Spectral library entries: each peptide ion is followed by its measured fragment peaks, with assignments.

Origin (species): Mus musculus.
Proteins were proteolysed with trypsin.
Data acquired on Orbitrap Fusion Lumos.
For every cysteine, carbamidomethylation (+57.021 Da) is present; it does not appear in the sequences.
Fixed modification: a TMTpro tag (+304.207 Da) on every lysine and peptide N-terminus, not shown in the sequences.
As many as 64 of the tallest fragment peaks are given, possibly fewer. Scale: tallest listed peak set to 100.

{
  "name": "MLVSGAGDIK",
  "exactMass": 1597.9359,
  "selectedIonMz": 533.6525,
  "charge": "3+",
  "mass": [1333.800, 1250.760, 1080.654, 1035.545, 920.519, 869.570, 863.498, 835.503, 821.450, 807.490, 799.499, 792.460, 774.450, 771.504, 746.455, 736.451, 735.439, 728.462, 717.429, 707.408, 679.428, 666.411, 648.407, 645.425, 637.384, 620.412, 588.404, 580.362, 576.367, 565.364, 564.404, 558.357, 549.339, 548.372, 548.336, 521.344, 505.330, 475.320, 463.283, 451.320, 450.317, 445.273, 436.255, 420.241, 418.298, 408.260, 404.283, 388.288, 388.146, 376.288, 376.252, 362.236, 348.257, 305.214, 301.114, 244.092, 232.177, 230.170, 230.113, 227.066, 216.098, 201.123, 145.061, 110.071],
  "intensity": [5, 6, 13, 14, 3, 4, 11, 3, 3, 3, 3, 37, 13, 3, 3, 18, 12, 3, 13, 12, 7, 3, 35, 51, 29, 4, 12, 5, 37, 4, 26, 9, 75, 11, 5, 5, 6, 13, 28, 100, 4, 7, 36, 7, 5, 5, 11, 6, 5, 4, 10, 3, 3, 16, 4, 8, 3, 13, 4, 3, 5, 5, 4, 3],
  "ion": ["", "", "", "b8", "b7", "", "b6", "a6", "", "y5", "", "b5", "b5-H2O", "", "", "y4", "b4", "", "b4-H2O", "", "y3", "", "b3", "", "", "a3", "", "", "", "", "y2", "", "b2", "", "", "a2", "", "", "", "y1", "", "", "b1", "", "", "a1", "", "", "", "", "", "", "", "cleaved tag", "internal GAGD", "internal AGD", "", "", "", "", "internal SGA", "", "internal SG", ""]
}
ID confidence: 99%

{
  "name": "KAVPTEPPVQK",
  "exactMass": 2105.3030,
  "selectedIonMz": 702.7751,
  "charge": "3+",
  "mass": [1786.761, 1249.644, 1247.639, 1245.627, 1234.763, 1232.618, 1230.613, 1199.692, 1105.722, 1078.639, 961.524, 907.621, 890.489, 879.626, 872.551, 808.552, 775.498, 752.501, 750.340, 737.515, 724.507, 722.501, 720.384, 717.432, 715.425, 712.417, 678.448, 670.813, 653.434, 651.429, 649.346, 613.299, 605.393, 582.396, 579.379, 562.351, 508.341, 491.278, 451.319, 440.250, 422.239, 418.298, 404.282, 401.214, 390.782, 388.287, 388.252, 362.235, 323.224, 315.155, 305.214, 294.181, 232.176, 230.170, 226.118, 197.128, 175.119, 171.076, 169.133, 158.117, 155.081, 136.075, 120.080, 110.071],
  "intensity": [9, 96, 43, 22, 25, 13, 13, 13, 11, 13, 10, 81, 14, 30, 100, 71, 38, 18, 10, 36, 9, 10, 45, 14, 13, 15, 17, 15, 10, 10, 17, 12, 12, 8, 41, 14, 15, 11, 72, 9, 8, 8, 14, 9, 10, 31, 8, 10, 32, 8, 51, 8, 13, 55, 14, 8, 31, 9, 16, 10, 14, 21, 18, 20],
  "ion": ["", "", "", "", "b6", "", "", "y8", "b5", "", "", "b3", "", "a3", "y5", "b2", "y4", "", "", "b1", "", "", "", "", "", "", "y3", "", "", "", "", "", "", "", "y2", "y2-NH3", "", "", "y1", "", "internal PPVQ", "", "", "", "", "", "y4++", "", "", "", "cleaved tag", "internal PPV", "", "", "", "", "", "", "", "", "", "", "", ""]
}
ID confidence: 99%

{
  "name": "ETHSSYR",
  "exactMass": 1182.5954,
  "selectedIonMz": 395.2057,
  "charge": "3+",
  "mass": [880.392, 751.353, 707.329, 650.306, 649.303, 565.360, 548.371, 535.303, 518.295, 517.292, 513.248, 512.245, 507.309, 494.232, 491.277, 489.297, 477.208, 451.318, 434.256, 426.216, 425.213, 406.261, 391.180, 388.286, 338.182, 325.156, 323.224, 322.686, 321.155, 321.127, 316.150, 305.213, 289.491, 274.689, 251.102, 239.113, 232.176, 230.169, 225.097, 223.107, 209.091, 209.055, 208.107, 206.091, 198.087, 197.103, 195.087, 181.096, 181.060, 178.166, 175.118, 175.113, 167.092, 158.092, 150.098, 150.092, 136.075, 120.068, 118.062, 115.086, 112.086, 111.068, 111.055, 110.071],
  "intensity": [3, 6, 3, 7, 6, 3, 6, 16, 4, 4, 37, 26, 7, 3, 6, 3, 4, 13, 52, 8, 7, 15, 3, 5, 4, 3, 4, 5, 14, 3, 3, 28, 3, 3, 4, 9, 34, 15, 7, 9, 3, 3, 2, 7, 3, 3, 6, 3, 3, 6, 36, 3, 5, 13, 3, 3, 29, 6, 3, 4, 5, 3, 3, 100],
  "ion": ["", "", "", "", "y5", "", "", "b2", "", "b2-H2O", "", "y4", "a2", "y4-H2O", "", "", "", "", "b1", "", "y3", "a1", "", "", "y2", "y5++", "", "", "y2-NH3", "", "y5-H2O++", "cleaved tag", "", "", "internal SY", "internal TH", "", "", "internal HS", "internal SY-CO", "", "", "", "", "", "internal HS-CO", "", "", "", "", "y1", "", "", "y1-NH3", "", "", "Y immonium", "", "", "", "R-NH3 immonium", "", "", "H immonium"]
}
ID confidence: 99%

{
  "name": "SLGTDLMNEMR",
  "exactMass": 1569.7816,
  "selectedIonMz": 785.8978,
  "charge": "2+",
  "mass": [1440.651, 1414.662, 1396.639, 1393.630, 1370.638, 1353.624, 1341.622, 1323.603, 1266.576, 1265.631, 1179.546, 1136.589, 1066.464, 1022.546, 1009.442, 908.395, 891.509, 891.367, 795.373, 793.368, 778.425, 776.341, 690.372, 680.285, 663.397, 590.345, 562.351, 549.244, 532.217, 505.330, 472.275, 451.319, 435.201, 433.272, 418.298, 392.246, 390.303, 388.287, 387.187, 375.132, 364.251, 359.192, 323.224, 306.159, 305.214, 289.132, 279.133, 274.103, 256.092, 246.090, 244.092, 232.176, 230.170, 216.098, 201.123, 183.149, 175.119, 174.069, 158.092, 136.075, 120.080, 116.070, 112.087, 110.071],
  "intensity": [2, 100, 22, 4, 7, 2, 4, 2, 3, 1, 4, 2, 4, 2, 2, 3, 6, 2, 2, 46, 22, 2, 4, 3, 3, 3, 4, 3, 5, 2, 1, 8, 2, 1, 5, 11, 2, 2, 4, 3, 2, 1, 5, 22, 8, 4, 2, 2, 2, 2, 4, 2, 10, 2, 2, 2, 17, 2, 5, 4, 4, 2, 1, 6],
  "ion": ["", "", "", "", "", "", "", "", "", "b9", "y10", "b8", "y9", "b7", "y8", "y7", "b6", "y7-NH3", "", "y6", "b5", "y6-NH3", "", "y5", "b4", "", "b3", "y4", "y4-NH3", "b2", "", "", "y3", "", "", "b1", "", "", "internal LGTD", "internal MNE", "a1", "", "", "y2", "cleaved tag", "y2-NH3", "", "internal GTD", "internal GTD-H2O", "internal MN", "internal NE", "", "", "internal NE-CO", "", "", "y1", "", "y1-NH3", "", "", "", "R-NH3 immonium", ""]
}
ID confidence: 99%

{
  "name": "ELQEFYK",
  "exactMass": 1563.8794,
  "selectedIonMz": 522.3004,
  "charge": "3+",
  "mass": [1206.751, 1051.632, 951.508, 939.549, 923.514, 906.490, 890.491, 884.533, 872.482, 835.474, 804.441, 787.415, 776.446, 771.450, 761.450, 759.419, 743.436, 704.389, 675.399, 647.404, 633.351, 629.393, 614.382, 590.344, 564.367, 547.340, 546.356, 529.330, 519.346, 504.346, 501.335, 498.339, 461.304, 451.319, 450.316, 434.256, 433.273, 433.253, 418.298, 406.262, 390.303, 388.287, 376.251, 342.145, 323.225, 305.214, 283.144, 272.171, 258.108, 255.145, 249.123, 248.193, 242.149, 241.081, 240.098, 232.176, 231.112, 230.170, 175.119, 173.149, 136.075, 120.081, 119.049, 110.071],
  "intensity": [3, 3, 6, 2, 4, 1, 5, 3, 2, 3, 67, 6, 15, 4, 16, 3, 5, 2, 60, 9, 2, 2, 79, 3, 20, 80, 2, 5, 11, 2, 3, 2, 2, 100, 1, 92, 3, 1, 12, 10, 2, 7, 2, 2, 7, 18, 5, 2, 3, 3, 5, 2, 2, 10, 2, 4, 5, 22, 2, 2, 41, 72, 3, 9],
  "ion": ["", "", "b5", "", "a5", "", "y4", "", "y4-H2O", "", "b4", "b4-NH3", "a4", "", "y3", "", "y3-H2O", "", "b3", "a3", "", "", "y2", "", "", "b2", "", "b2-H2O", "a2", "", "", "", "", "y1", "", "b1", "", "", "", "a1", "", "", "", "", "", "cleaved tag", "", "", "internal QE", "", "", "", "internal LQ", "", "internal QE-H2O", "", "", "", "", "", "Y immonium", "F immonium", "", ""]
}
ID confidence: 99%

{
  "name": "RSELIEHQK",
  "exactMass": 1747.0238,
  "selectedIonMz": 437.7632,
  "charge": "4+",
  "mass": [1141.662, 1032.598, 1004.602, 994.491, 903.556, 877.478, 876.472, 874.551, 849.482, 790.472, 777.513, 773.444, 748.435, 746.427, 719.430, 718.428, 717.423, 715.413, 714.415, 706.476, 677.389, 660.362, 649.393, 638.408, 593.393, 585.332, 579.377, 562.349, 522.356, 505.329, 482.307, 468.276, 465.281, 451.319, 392.246, 388.287, 385.255, 381.742, 370.227, 353.217, 352.197, 325.223, 323.224, 319.193, 311.098, 309.191, 305.214, 294.693, 283.103, 282.181, 267.108, 255.145, 249.098, 240.134, 230.170, 221.103, 185.128, 175.119, 169.097, 158.092, 157.133, 141.102, 115.086, 110.071],
  "intensity": [6, 63, 41, 8, 20, 16, 7, 58, 11, 27, 15, 10, 7, 6, 42, 24, 23, 12, 11, 25, 37, 11, 9, 12, 61, 6, 8, 11, 64, 23, 31, 5, 6, 100, 13, 16, 6, 7, 6, 9, 27, 6, 6, 9, 6, 8, 44, 5, 7, 28, 7, 10, 8, 5, 26, 6, 9, 33, 89, 5, 11, 56, 6, 93],
  "ion": ["", "b6", "a6", "", "b5", "", "", "", "", "b4", "", "b4-NH3", "", "", "", "", "", "", "", "", "b3", "b3-NH3", "a3", "", "", "b7++", "y2", "y2-NH3", "", "", "", "", "", "y1", "", "", "", "", "", "", "", "", "", "", "", "", "cleaved tag", "", "", "", "", "", "", "", "", "", "", "", "", "", "", "", "", "H immonium"]
}
ID confidence: 98%